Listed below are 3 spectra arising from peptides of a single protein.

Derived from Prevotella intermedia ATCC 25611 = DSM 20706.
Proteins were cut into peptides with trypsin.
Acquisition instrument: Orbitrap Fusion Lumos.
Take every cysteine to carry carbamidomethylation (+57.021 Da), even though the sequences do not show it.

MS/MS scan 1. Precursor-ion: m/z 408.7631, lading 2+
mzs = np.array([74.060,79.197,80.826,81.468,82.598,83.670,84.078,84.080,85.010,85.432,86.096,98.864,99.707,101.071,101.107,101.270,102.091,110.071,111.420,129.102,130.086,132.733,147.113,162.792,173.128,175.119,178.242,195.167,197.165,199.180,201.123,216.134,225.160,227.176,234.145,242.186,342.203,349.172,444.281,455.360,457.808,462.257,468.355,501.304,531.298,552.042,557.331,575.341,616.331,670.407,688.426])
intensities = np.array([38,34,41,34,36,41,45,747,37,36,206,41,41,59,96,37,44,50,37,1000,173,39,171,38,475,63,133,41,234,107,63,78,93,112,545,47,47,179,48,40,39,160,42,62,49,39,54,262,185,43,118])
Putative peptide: KIILDSK 98%
Interpreted peaks: 84.08 imm(K-NH3); 86.10 imm(L/I); 101.11 a1; 129.10 y1-H2O; 130.09 y1-NH3; 147.11 y1; 216.13 y2-H2O; 225.16 b2-NH3; 234.15 y2; 242.19 b2; 342.20 internal ILD; 349.17 y3; 462.26 y4; 468.36 b4; 557.33 y5-H2O; 575.34 y5; 670.41 b6; 688.43 y6

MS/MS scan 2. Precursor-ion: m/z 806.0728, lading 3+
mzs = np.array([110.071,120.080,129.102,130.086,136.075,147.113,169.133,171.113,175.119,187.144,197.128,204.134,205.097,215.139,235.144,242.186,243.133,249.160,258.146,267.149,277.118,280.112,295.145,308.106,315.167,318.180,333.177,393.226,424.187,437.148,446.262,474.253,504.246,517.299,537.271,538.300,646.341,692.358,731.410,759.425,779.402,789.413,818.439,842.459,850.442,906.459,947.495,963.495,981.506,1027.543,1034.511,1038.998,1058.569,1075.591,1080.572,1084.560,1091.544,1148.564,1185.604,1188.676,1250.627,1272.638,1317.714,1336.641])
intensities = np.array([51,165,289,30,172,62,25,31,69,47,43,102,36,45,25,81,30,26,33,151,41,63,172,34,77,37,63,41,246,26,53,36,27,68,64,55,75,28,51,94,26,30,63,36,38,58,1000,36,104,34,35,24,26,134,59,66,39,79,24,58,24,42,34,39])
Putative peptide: FGLADKVSYVSTGGGAM[Oxidation]LEAIEGK 99%
Interpreted peaks: 120.08 imm(F); 129.10 y1-H2O; 130.09 y1-NH3; 136.08 imm(Y); 147.11 y1; 204.13 y2; 205.10 b2; 315.17 y3-H2O; 318.18 b3; 333.18 y3; 446.26 y4; 504.25 b5; 517.30 y5; 537.27 y11-H2O^2; 646.34 y6; 731.41 b7; 759.43 y7; 818.44 b8; 842.46 y8-CH4SO; 906.46 y8; 963.50 b9-H2O; 981.51 b9; 1027.54 y11-CH4SO; 1034.51 y10; 1080.57 b10; 1084.56 y12-CH4SO; 1091.54 y11; 1148.56 y12; 1185.60 y13-CH4SO; 1272.64 y14-CH4SO; 1336.64 y14
Probable co-eluting peptide: FFELKPAATVDAFR, charge 2, m/z 806.43; its peaks: 175.12 y1; 295.15 b2; 393.23 y3; 424.19 b3; 779.40 y7; 850.44 y8; 947.50 y9; 1075.59 y10; 1188.68 y11; 1317.71 y12

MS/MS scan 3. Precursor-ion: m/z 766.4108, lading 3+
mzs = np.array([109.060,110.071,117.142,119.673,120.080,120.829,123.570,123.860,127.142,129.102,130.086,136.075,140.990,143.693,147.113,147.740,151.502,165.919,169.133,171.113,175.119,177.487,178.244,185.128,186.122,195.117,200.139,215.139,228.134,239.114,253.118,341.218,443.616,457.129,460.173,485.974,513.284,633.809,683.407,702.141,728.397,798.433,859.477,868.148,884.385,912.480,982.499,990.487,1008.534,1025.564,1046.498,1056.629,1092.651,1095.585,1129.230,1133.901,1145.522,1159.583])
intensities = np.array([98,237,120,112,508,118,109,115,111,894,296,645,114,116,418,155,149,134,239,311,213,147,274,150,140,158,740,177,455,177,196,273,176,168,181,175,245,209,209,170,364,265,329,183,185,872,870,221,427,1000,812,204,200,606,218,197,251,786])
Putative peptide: NLLDKVDNLIIGGGM[Oxidation]GYTFIK 99%
Interpreted peaks: 120.08 imm(F); 129.10 y1-H2O; 130.09 y1-NH3; 136.08 imm(Y); 147.11 y1; 171.11 internal IG; 200.14 a2; 228.13 b2; 341.22 b3; 513.28 b9^2; 683.41 b6; 728.40 y6; 798.43 b7; 912.48 b8; 982.50 y10-CH4SO; 1008.53 b9-NH3; 1025.56 b9; 1046.50 y10; 1095.59 y11-CH4SO; 1159.58 y11

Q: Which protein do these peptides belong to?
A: Phosphoglycerate kinase (pgk, A0A2D3L615).

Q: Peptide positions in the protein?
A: NLLDKVDNLIIGGGMGYTFIK (227-247), KIILDSK (325-331), FGLADKVSYVSTGGGAMLEAIEGK (383-406).

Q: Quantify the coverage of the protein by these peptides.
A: 52 out of 416 residues (12%).